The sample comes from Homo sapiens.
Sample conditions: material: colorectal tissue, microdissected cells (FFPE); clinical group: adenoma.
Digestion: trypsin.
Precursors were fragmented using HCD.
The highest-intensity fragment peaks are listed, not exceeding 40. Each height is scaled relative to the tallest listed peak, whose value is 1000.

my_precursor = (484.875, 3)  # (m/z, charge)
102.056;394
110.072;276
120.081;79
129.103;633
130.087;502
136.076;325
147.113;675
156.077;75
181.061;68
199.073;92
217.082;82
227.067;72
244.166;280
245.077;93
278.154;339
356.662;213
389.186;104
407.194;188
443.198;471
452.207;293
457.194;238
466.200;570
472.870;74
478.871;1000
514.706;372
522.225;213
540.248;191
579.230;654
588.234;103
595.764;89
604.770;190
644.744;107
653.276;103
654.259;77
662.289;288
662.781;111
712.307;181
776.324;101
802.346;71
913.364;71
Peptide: EDETRYHN(deam)EMK (99%)
Formula: C59H89N17O24S | Calculated monoisotopic mass: 1451.5987 Da | Matched intensity: 79% | Bonds covered: 7 of 10 | Species: Homo sapiens
Annotation: precursor-H2O³⁺ (478.871), y1 (147.113), b9-H2O²⁺ (579.230), y1-H2O (129.103), b7²⁺ (466.200), y1-NH3 (130.087), a1 (102.056), b8-H2O²⁺ (514.706), y2 (278.154), immonium Y (136.076), y10²⁺ (662.289), immonium H (110.072), b7-H2O²⁺ (457.194), y4 (522.225), y8²⁺ (540.248), y9²⁺ (604.770), y3 (407.194), b10-H2O²⁺ (644.744), y3-H2O (389.186), y10-H2O²⁺ (653.276), b9²⁺ (588.234), b6-H2O (776.324), b2 (245.077), y9-H2O²⁺ (595.764), a2 (217.082), b2-H2O (227.067)